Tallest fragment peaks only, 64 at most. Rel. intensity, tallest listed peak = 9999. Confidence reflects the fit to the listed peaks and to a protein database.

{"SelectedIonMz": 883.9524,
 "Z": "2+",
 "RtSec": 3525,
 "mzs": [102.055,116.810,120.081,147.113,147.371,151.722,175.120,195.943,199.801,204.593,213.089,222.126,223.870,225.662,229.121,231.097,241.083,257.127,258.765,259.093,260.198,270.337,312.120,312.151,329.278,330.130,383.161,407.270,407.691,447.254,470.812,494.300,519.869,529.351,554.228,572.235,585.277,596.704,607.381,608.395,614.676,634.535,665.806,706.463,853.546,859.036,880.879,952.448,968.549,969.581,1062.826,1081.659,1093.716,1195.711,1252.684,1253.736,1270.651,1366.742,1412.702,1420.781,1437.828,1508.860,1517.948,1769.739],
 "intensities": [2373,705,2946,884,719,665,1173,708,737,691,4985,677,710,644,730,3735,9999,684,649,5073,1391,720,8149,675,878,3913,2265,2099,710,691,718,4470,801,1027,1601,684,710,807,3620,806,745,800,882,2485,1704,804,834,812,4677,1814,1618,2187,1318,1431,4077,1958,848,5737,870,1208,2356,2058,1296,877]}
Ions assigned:
a1 102.06
F immonium 120.08
y1 147.11
int. LD 229.12
a2 231.10
b2-18 241.08
int. AAN 257.13
b2 259.09
y2 260.20
b3-18 312.12
b3 330.13
b4-18 383.16
y3 407.27
y4 494.30
b6-18 554.23
b6 572.24
y5 607.38
y6 706.46
y8 968.55
y11 1252.68
y12 1366.74
Possible identities:
1. (ac)-SEAANGNLDFVLSFLK, 99%
PTMs: acetylation on the N-terminus | Backbone bonds with an ion: 12 of 15 | Protein match: Leucine-rich PPR motif-containing protein, mitochondrial (LRPPRC, P42704) | Measured neutral mass: 1765.890 Da

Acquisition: The sample comes from Homo sapiens. Digestion: trypsin. Fragmentation = HCD.